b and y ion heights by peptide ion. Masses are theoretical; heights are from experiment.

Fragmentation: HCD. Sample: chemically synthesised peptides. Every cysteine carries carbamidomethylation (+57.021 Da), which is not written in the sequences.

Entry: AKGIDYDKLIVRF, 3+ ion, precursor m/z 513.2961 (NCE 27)
200.139 : 13 (b2)
322.187 : 2 (y2)
324.216 : 2 (y5^2)
370.245 : 1 (b4)
388.263 : 5 (y6^2)
421.256 : 12 (y3)
485.272 : 7 (b5)
502.774 : 5 (b9^2)
527.308 : 12 (y8^2)
534.340 : 24 (y4)
559.316 : 2 (b10^2)
584.822 : 11 (y9^2)
641.364 : 2 (y10^2)
647.424 : 19 (y5)
669.874 : 100 (y11^2)
733.922 : 2 (y12^2)
763.362 : 6 (b7)
775.519 : 4 (y6)
890.546 : 2 (y7)
891.457 : 4 (b8)
1168.636 : 2 (y9)

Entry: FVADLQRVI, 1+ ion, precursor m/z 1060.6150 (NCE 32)
247.144 : 14 (b2)
387.271 : 9 (y3)
433.208 : 25 (b4)
515.330 : 12 (y4)
546.292 : 11 (b5)
628.414 : 100 (y5)
830.452 : 35 (b7)
929.520 : 11 (b8)

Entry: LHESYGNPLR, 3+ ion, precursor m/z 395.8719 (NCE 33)
175.119 : 39 (y1)
193.132 : 37 (y3^2)
251.150 : 40 (b2)
288.203 : 30 (y2)
380.193 : 24 (b3)
385.256 : 100 (y3)
467.225 : 19 (b4)
468.233 : 3 (y8^2)
499.299 : 9 (y4)
556.320 : 9 (y5)
630.288 : 3 (b5)
687.310 : 12 (b6)

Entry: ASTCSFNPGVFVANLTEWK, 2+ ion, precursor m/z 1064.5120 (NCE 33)
147.113 : 6 (y1)
159.076 : 1 (b2)
333.192 : 28 (y2)
420.155 : 5 (b4)
462.235 : 8 (y3)
507.187 : 4 (b5)
563.282 : 21 (y4)
654.255 : 2 (b6)
676.366 : 12 (y5)
680.867 : 6 (y12^2)
768.298 : 15 (b7)
790.409 : 22 (y6)
861.446 : 39 (y7)
922.372 : 2 (b9)
960.515 : 20 (y8)
1021.441 : 8 (b10)
1107.583 : 45 (y9)
1206.652 : 7 (y10)
1263.673 : 15 (y11)
1360.726 : 100 (y12)
1474.769 : 16 (y13)
1708.869 : 2 (y15)

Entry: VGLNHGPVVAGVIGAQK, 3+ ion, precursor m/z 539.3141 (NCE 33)
147.113 : 6 (y1)
157.097 : 7 (b2)
258.661 : 5 (y5^2)
270.181 : 3 (b3)
275.171 : 17 (y2)
289.656 : 1 (b6^2)
308.195 : 2 (y6^2)
338.182 : 5 (b7^2)
346.208 : 14 (y3)
372.224 : 1 (y8^2)
384.224 : 1 (b4)
387.716 : 12 (b8^2)
403.230 : 82 (y4)
437.251 : 4 (b9^2)
472.769 : 2 (b10^2)
501.280 : 4 (b11^2)
516.314 : 80 (y5)
521.283 : 13 (b5)
578.305 : 21 (b6)
615.382 : 18 (y6)
616.859 : 5 (y13^2)
672.404 : 94 (y7)
673.881 : 1 (y14^2)
675.357 : 29 (b7)
730.423 : 3 (y15^2)
743.441 : 77 (y8)
758.933 : 11 (y16^2)
774.426 : 100 (b8)
842.509 : 14 (y9)
873.494 : 27 (b9)
941.578 : 1 (y10)
944.531 : 6 (b10)
1001.553 : 25 (b11)
1038.631 : 3 (y11)
1095.652 : 5 (y12)
1100.621 : 6 (b12)

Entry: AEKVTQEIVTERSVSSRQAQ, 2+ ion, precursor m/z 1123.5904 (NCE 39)
147.076 : 32 (y1)
201.087 : 32 (b2)
218.114 : 21 (y2)
329.182 : 36 (b3)
428.250 : 100 (b4)
502.273 : 11 (y4)
529.298 : 25 (b5)
676.337 : 25 (y6)
730.894 : 36 (y13^2)
775.406 : 14 (y7)
786.399 : 11 (b7)
859.445 : 14 (y15^2)
862.438 : 36 (y8)
899.483 : 21 (b8)
951.008 : 43 (b17^2)
959.503 : 29 (y17^2)
998.552 : 11 (b9)
1015.037 : 21 (b18^2)
1018.539 : 14 (y9)
1023.551 : 43 (y18^2)

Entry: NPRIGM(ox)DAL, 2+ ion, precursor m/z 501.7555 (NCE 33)
132.102 : 40 (y1)
203.139 : 14 (y2)
212.103 : 3 (b2)
269.658 : 3 (b5^2)
343.176 : 12 (b6^2)
368.204 : 26 (b3)
400.690 : 58 (b7^2)
436.208 : 5 (b8^2)
444.734 : 2 (y8^2)
481.288 : 13 (b4)
538.310 : 15 (b5)
685.345 : 14 (b6)
791.408 : 4 (y7)
800.372 : 100 (b7)
871.409 : 27 (b8)
888.461 : 5 (y8)

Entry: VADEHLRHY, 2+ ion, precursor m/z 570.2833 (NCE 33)
171.113 : 25 (b2)
182.081 : 8 (y1)
286.140 : 20 (b3)
319.140 : 31 (y2)
363.196 : 37 (y5^2)
411.217 : 11 (b7^2)
415.182 : 3 (b4)
427.717 : 38 (y6^2)
475.241 : 41 (y3)
479.746 : 30 (b8^2)
485.230 : 57 (y7^2)
520.749 : 100 (y8^2)
552.241 : 24 (b5)
588.325 : 56 (y4)
665.325 : 9 (b6)
725.384 : 55 (y5)
821.426 : 44 (b7)
854.427 : 24 (y6)
958.485 : 6 (b8)
969.454 : 62 (y7)
1040.491 : 28 (y8)

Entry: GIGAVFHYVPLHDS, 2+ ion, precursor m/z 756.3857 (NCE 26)
171.113 : 4 (b2)
228.134 : 8 (b3)
299.171 : 15 (b4)
358.136 : 49 (y3)
398.240 : 9 (b5)
471.220 : 5 (y4)
484.235 : 6 (y8^2)
521.279 : 2 (b10^2)
545.308 : 4 (b6)
557.769 : 9 (y9^2)
568.273 : 100 (y5)
577.821 : 1 (b11^2)
607.304 : 10 (y10^2)
642.822 : 5 (y11^2)
646.351 : 51 (b12^2)
667.341 : 15 (y6)
671.333 : 23 (y12^2)
682.367 : 18 (b7)
703.864 : 49 (b13^2)
727.875 : 14 (y13^2)
830.404 : 12 (y7)
845.430 : 19 (b8)
944.499 : 71 (b9)
967.463 : 20 (y8)
1041.552 : 3 (b10)
1114.532 : 21 (y9)
1154.636 : 41 (b11)
1213.600 : 6 (y10)
1341.659 : 4 (y12)